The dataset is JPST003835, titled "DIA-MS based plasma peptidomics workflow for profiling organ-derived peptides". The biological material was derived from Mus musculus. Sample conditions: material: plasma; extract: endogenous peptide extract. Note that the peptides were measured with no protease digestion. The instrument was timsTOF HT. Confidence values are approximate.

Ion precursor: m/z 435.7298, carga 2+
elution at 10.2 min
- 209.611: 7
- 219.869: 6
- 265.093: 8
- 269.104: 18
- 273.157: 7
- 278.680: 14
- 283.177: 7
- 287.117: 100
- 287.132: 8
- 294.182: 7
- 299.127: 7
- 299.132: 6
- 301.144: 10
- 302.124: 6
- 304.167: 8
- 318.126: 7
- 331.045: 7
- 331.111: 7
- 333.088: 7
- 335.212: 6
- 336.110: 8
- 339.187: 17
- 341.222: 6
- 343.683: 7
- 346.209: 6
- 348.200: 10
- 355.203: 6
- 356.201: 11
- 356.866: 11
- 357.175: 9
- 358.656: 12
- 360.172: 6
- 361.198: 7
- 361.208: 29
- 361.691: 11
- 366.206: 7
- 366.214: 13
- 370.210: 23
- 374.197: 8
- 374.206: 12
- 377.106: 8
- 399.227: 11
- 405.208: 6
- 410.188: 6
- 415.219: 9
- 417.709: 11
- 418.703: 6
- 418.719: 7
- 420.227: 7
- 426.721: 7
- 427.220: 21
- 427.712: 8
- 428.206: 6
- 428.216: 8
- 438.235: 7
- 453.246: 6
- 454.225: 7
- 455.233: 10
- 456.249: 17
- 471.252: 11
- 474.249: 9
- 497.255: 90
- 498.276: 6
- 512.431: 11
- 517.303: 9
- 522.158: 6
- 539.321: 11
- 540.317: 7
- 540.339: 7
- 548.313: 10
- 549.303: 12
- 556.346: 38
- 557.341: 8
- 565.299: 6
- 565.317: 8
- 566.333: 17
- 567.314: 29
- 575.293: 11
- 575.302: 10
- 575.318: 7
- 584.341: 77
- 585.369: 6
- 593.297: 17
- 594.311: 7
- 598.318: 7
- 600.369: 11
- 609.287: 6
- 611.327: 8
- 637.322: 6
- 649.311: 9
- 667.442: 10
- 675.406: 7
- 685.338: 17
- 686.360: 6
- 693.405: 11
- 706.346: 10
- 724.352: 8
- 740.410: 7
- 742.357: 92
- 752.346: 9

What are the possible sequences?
{"KGSTPLHM": "near certain, 99%"}

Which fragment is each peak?
287.117 = y2; 497.255 = y4; 685.338 = y6; 742.357 = y7; 273.157 = b3; 374.206 = b4; 471.252 = b5; 584.341 = b6; 361.208 = b7^2; 724.352 = y7-H2O; 357.175 = b4-NH3; 453.246 = b5-H2O; 454.225 = b5-NH3; 566.333 = b6-H2O; 567.314 = b6-NH3; 346.209 = a4; 556.346 = a6; 426.721 = precursor-H2O^2; 427.220 = precursor-NH3^2; 399.227 = internal-STPL